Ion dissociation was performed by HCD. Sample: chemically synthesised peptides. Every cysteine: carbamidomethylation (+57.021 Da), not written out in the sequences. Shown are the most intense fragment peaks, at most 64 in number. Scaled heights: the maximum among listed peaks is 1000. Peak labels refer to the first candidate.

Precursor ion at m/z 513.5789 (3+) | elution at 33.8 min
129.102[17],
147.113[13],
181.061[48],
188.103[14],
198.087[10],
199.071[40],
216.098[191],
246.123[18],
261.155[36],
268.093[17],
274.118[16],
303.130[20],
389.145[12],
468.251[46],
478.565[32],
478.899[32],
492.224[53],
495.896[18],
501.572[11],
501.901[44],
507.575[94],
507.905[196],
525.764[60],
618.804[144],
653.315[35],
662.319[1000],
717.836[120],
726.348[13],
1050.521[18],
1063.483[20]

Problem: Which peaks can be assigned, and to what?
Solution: 147.113 = y1 +K; 261.155 = y2 +N; 468.251 = y7 2+; 1050.521 = y8 +D; 525.764 = y8 2+; 618.804 = y9 2+ +W; 662.319 = y10 2+ +S; 726.348 = y11 2+ +Q; 216.098 = b2 +SQ; 303.130 = b3 +S; 129.102 = y1-H2O; 653.315 = y10-H2O 2+; 717.836 = y11-NH3 2+; 198.087 = b2-H2O; 199.071 = b2-NH3; 188.103 = a2; 507.575 = prec-H2O 3+; 507.905 = prec-NH3 3+; 246.123 = internal SW-CO; 274.118 = internal SW; 389.145 = internal SWD

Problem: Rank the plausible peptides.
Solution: SQSWDLERFENK
Conf.: 99%
Could also be: none

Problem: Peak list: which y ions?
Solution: y1, y2, y7, y8, y9, y10 and y11.

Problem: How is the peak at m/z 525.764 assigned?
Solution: m/z 525.764, ion y8 2+, the last 8 residues (DLERFENK), charge 2+.

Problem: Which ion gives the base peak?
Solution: The m/z 662.319 peak is y10 2+, meaning the last 10 residues (SWDLERFENK), charge 2+.

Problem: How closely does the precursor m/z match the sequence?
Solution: The m/z should be 513.5793 in theory, so the error is -0.8 ppm.